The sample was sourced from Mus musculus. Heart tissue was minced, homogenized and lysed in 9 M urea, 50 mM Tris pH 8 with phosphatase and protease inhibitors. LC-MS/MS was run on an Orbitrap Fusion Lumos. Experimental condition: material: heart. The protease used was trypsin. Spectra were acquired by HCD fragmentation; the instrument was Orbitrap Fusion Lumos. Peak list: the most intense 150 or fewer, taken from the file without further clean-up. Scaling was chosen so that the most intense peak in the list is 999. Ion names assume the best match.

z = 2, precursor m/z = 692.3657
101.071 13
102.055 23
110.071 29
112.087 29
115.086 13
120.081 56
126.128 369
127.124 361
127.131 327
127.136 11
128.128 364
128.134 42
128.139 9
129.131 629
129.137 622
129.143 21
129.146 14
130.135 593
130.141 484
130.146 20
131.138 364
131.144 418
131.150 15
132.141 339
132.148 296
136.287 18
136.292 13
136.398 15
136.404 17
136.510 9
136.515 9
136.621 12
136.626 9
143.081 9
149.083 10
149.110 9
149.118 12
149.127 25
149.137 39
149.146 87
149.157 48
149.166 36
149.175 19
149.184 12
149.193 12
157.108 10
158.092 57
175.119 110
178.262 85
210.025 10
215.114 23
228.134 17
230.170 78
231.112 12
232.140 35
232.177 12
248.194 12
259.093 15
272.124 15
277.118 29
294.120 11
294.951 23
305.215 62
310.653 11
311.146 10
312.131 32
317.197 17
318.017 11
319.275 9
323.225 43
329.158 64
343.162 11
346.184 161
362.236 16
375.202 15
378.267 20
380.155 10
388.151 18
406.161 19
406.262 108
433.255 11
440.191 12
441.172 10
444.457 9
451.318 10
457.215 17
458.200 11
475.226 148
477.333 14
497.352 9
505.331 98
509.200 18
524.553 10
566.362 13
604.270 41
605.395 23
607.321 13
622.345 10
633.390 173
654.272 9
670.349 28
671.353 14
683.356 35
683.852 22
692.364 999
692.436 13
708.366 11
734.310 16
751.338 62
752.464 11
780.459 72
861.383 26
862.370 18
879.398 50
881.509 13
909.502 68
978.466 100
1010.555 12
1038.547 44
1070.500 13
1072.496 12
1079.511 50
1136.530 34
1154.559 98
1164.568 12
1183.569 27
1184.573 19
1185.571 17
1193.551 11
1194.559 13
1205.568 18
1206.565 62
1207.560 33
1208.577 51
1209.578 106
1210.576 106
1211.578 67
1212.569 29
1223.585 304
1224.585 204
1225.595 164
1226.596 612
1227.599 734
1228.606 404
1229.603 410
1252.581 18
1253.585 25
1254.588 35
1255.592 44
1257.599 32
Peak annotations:
immonium Q: 101.071
immonium E: 102.055
immonium R-NH3: 112.087
immonium F: 120.081
reporter ion: 126.128
reporter ion: 127.124
reporter ion: 127.131
reporter ion: 127.136
reporter ion: 128.128
reporter ion: 128.134
reporter ion: 128.139
reporter ion: 129.131
reporter ion: 129.137
reporter ion: 129.143
reporter ion: 129.146
reporter ion: 130.135
reporter ion: 130.141
reporter ion: 130.146
reporter ion: 131.138
reporter ion: 131.144
reporter ion: 131.150
reporter ion: 132.141
reporter ion: 132.148
y1-H2O: 157.108
y1-NH3: 158.092
y1: 175.119
y2-NH3: 215.114
y2: 232.140
intact tag: 305.215
y3-NH3: 329.158
y3: 346.184
int VQF: 375.202
a1: 378.267
int FEE-H2O: 388.151
int FEE: 406.161
b1: 406.262
y4-H2O: 457.215
y4-NH3: 458.200
y4: 475.226
a2: 477.333
b2: 505.331
y5: 604.270
a3: 605.395
b3: 633.390
precursor-H2O++: 683.356
precursor-H2O++ M+1: 683.852
precursor++: 692.364
y6-NH3: 734.310
y6: 751.338
a4: 752.464
b4: 780.459
y7-H2O: 861.383
y7-NH3: 862.370
y7: 879.398
a5: 881.509
b5: 909.502
y8: 978.466
a6: 1010.555
b6: 1038.547
Top candidate: (tmtpro)-TVQFEENGR
Match confidence: 99%
Modifications: a TMTpro tag on the N-terminus; Theoretical neutral mass: 1382.7115 Da; Intensity explained: 62%; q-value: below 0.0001; Protein match: T-complex protein 1 subunit gamma (Cct3, P80318); Residues: 182-190; Organism: Mus musculus